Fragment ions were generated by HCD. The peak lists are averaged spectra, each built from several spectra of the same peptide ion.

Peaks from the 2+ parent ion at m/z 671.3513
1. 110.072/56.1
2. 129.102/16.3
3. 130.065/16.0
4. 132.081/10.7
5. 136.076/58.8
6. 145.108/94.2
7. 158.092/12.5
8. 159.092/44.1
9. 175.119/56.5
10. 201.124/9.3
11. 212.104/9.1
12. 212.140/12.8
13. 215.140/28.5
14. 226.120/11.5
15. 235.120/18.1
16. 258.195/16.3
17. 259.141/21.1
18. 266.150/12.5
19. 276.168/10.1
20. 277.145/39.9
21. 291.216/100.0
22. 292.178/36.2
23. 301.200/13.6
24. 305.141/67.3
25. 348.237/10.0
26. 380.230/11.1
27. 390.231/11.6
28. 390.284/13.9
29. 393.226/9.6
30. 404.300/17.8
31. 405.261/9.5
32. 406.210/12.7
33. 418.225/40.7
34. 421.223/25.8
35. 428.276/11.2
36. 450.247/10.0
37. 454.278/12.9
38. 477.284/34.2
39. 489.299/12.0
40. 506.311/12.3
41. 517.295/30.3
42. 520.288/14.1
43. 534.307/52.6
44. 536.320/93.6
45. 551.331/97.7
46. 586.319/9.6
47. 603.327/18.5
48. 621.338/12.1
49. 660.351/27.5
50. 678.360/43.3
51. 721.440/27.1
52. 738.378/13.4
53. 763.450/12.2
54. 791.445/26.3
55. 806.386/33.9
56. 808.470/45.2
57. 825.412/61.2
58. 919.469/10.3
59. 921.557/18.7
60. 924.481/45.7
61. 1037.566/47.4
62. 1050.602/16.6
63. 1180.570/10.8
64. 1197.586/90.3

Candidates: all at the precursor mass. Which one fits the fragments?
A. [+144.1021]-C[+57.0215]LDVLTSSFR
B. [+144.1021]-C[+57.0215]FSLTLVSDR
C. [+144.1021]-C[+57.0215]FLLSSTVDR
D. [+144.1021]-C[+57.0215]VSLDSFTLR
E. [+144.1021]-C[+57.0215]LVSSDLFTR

(E)
A count of matched b and y ions gives 5 for A, 3 for B, 4 for C, 6 for D and 12 for E.

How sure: 99%
Peak assignments:
| m/z | ion |
|---|---|
| 145.11 | intact tag |
| 158.09 | y1-NH3 |
| 175.12 | y1 |
| 259.14 | y2-NH3 |
| 276.17 | y2 |
| 277.15 | a1 |
| 305.14 | b1 |
| 390.23 | a2 |
| 406.21 | y3-NH3 |
| 418.23 | b2 |
| 489.30 | a3 |
| 517.30 | b3 |
| 536.32 | y4 |
| 586.32 | b4-H2O |
| 738.38 | y6 |
| 806.39 | b6 |
| 825.41 | y7 |
| 919.47 | b7 |
| 924.48 | y8 |
| 1037.57 | y9 |